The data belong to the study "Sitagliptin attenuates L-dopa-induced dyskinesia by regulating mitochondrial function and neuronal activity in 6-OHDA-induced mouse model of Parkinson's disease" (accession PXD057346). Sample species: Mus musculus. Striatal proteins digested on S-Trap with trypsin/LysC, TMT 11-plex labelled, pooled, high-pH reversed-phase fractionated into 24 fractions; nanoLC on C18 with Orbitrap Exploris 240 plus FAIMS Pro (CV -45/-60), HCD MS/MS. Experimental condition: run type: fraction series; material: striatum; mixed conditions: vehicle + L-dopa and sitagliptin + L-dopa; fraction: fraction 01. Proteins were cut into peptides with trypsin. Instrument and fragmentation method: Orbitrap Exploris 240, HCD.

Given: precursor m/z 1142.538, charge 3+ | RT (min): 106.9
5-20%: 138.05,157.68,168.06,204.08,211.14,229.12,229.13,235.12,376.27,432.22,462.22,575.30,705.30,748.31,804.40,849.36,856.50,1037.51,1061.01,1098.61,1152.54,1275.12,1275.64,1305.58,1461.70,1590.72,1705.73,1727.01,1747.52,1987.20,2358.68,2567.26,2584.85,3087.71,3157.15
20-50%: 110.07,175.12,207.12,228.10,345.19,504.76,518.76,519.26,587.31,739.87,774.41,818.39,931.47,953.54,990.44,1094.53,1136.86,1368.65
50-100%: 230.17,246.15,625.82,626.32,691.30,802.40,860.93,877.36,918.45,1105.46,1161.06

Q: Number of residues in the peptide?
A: 29 residues long.

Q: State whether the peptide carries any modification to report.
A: Yes, the peptide carries a TMT 6/10/11-plex tag on the N-terminus.

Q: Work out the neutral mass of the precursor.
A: Neutral mass = 3 × (m/z − 1.00728) = 3424.592 Da.

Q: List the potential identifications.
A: [+229.1629]-DSSGDGELDLSGIDDLEIDRYILNESEAR, 99%

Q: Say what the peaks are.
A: 175.12 y1+, 229.12 internal-LD, 229.13 y2-NH3+, 230.17 cleaved tag, 246.15 y2+, 345.19 b1+, 432.22 b2+, 462.22 y4+, 519.26 b3+, 625.82 y10++, 626.32 y10++ iso1, 691.30 b5+, 705.30 y6+, 739.87 y12++, 748.31 b6+, 804.40 y13++, 818.39 y7+, 849.36 a7+, 860.93 y14++, 877.36 b7+, 918.45 y15++, 931.47 y8+, 990.44 b8+, 1061.01 y18++, 1094.53 y9+, 1105.46 b9+, 1136.86 precursor-NH3+++, 1152.54 y20-NH3++, 1161.06 y20++, 1275.12 y22++, 1305.58 b11+, 1461.70 y12-NH3+, 1590.72 b14+, 1705.73 b15+

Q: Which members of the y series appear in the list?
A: y1, y2, y4, y6, y7, y8, y9, y10, y12, y13, y14, y15, y18, y20 and y22.

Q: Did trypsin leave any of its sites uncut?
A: Total missed: 1 (after R20).